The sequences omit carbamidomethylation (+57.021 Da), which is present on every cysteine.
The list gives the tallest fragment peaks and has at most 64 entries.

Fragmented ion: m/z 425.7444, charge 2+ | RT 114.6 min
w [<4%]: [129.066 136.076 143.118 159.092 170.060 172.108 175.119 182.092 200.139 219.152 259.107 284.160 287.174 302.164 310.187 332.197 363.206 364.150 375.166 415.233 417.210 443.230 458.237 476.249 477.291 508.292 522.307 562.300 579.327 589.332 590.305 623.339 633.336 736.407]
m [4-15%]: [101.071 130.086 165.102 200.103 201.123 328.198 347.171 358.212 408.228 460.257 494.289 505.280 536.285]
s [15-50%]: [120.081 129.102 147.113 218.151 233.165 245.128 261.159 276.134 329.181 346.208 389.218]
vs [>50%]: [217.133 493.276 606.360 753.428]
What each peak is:
147.113 → y1 +K
218.151 → y2 +A
346.208 → y3 +Q
493.276 → y4 +F
606.360 → y5 +I
753.428 → y6 +F
245.128 → b2 +PF
358.212 → b3 +I
505.280 → b4 +F
633.336 → b5 +Q
129.102 → y1-H2O
130.086 → y1-NH3
200.139 → y2-H2O
201.123 → y2-NH3
328.198 → y3-H2O
329.181 → y3-NH3
476.249 → y4-NH3
589.332 → y5-NH3
736.407 → y6-NH3
217.133 → a2
172.108 → internal-QA-CO
200.103 → internal-QA
233.165 → internal-FI-CO
261.159 → internal-FI
276.134 → internal-FQ
347.171 → internal-FQA
389.218 → internal-IFQ
408.228 → internal-FIF
460.257 → internal-IFQA
536.285 → internal-FIFQ
101.071 → immonium Q
120.081 → immonium F
Best hit: PFIFQAK
Certainty: 99%
Elemental formula: C43H63N9O9
Precursor mass error: -0.7 ppm
Backbone bonds with an ion: 6 of 6
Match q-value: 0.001
Organism: Mus musculus
Termini: one end was not made by the enzyme
Order not fixed by the main ion series: none

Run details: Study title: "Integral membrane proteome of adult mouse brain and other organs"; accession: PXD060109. Organism: Mus musculus. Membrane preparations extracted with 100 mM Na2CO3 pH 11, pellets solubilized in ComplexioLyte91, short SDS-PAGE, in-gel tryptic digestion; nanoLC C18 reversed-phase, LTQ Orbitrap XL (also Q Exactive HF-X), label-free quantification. Recorded for this sample: genotype: wild type; material: bladder; extract: integral membrane fraction (carbonate-extracted); time: adult. Protease used: trypsin.